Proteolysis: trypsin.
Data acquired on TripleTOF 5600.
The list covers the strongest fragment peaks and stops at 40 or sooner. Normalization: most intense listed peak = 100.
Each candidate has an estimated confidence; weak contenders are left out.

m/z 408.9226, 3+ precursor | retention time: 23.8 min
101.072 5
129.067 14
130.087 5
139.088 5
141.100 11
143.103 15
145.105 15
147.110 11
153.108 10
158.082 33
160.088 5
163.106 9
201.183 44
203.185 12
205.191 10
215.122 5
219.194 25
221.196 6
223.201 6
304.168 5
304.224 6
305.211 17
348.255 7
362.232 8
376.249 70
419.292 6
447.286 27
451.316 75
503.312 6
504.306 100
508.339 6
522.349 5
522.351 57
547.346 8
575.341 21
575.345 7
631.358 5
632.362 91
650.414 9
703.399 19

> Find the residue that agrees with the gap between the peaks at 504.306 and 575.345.
The observed gap, 71.039, agrees with the residue mass of alanine (A), 71.037.

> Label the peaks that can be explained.
y1	451.316
y2	522.351
y4	650.414
b1	376.249
b2	447.286
b3	504.306
b4	575.345
b5	632.362
b6	703.399
a1	348.255
a2	419.292
a4	547.346
int AG	129.067
whole tag	305.211

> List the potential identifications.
{"[iTRAQ8plex]-AAGAGAAK[iTRAQ8plex]": "99%"}

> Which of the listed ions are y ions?
y1, y2 and y4.

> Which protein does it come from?
Histone H1.5 (H1-5, P16401), residues 28 to 35.

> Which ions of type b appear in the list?
b1, b2, b3, b4, b5 and b6.

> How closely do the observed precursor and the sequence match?
That is an error of +1.0 ppm, since the calculated m/z is 408.9222.